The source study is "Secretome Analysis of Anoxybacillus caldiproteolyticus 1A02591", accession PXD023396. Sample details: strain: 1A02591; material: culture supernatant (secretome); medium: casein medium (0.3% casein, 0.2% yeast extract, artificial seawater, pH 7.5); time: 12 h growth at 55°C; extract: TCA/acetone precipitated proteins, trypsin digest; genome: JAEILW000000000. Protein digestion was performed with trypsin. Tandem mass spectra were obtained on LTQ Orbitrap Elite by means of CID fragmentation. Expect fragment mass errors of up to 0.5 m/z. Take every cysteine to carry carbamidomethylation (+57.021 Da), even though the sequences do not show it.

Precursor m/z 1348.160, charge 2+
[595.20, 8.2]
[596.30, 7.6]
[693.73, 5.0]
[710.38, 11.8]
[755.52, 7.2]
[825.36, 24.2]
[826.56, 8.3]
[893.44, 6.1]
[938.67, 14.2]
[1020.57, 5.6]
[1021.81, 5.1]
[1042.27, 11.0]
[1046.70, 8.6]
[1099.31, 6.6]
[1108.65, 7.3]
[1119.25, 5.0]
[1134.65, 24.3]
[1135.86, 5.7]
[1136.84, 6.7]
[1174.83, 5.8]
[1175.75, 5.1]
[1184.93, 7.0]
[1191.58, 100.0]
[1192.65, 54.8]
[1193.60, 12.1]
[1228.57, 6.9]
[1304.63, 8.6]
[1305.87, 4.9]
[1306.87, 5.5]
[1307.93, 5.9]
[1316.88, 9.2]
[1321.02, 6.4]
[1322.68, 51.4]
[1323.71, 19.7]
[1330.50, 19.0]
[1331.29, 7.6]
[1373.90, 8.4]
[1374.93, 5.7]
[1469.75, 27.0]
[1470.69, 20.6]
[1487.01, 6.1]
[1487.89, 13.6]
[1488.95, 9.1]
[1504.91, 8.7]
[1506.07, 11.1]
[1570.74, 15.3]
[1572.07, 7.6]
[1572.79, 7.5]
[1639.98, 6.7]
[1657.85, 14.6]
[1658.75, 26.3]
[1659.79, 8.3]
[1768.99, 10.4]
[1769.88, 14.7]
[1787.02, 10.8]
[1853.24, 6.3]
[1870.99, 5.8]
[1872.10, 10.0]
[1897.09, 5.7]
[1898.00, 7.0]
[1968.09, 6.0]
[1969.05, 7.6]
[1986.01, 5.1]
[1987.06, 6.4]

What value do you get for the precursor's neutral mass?
2694.305 Da, where the mass equals 2 times (m/z − 1.00728).

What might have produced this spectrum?
QLTVGNPAEQSTFMGPVIDQSAYNK (99%)

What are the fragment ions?
y6 or b7 (710.38) | y7 (825.36) | y7 isotope (826.56) | b9-NH3 (893.44) | y8 (938.67) | y19²⁺ (1042.27) | b11-NH3 (1108.65) | y10 (1134.65) | y11 (1191.58) | y11 isotope (1192.65) | y12-H2O (1304.63) | y12 (1322.68) | y12 isotope (1323.71) | y13 (1469.75) | y13 isotope (1470.69) | y14 (1570.74) | y15 (1657.85) | b16 (1658.75) | b16 isotope (1659.79) | b18 (1870.99)

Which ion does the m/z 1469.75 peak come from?
The ion y13 accounts for m/z 1469.75: the last 13 residues (FMGPVIDQSAYNK), charge 1+.

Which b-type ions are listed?
b16 and b18.

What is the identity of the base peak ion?
Identity of m/z 1191.58: y11 - the last 11 residues (GPVIDQSAYNK), charge 1+.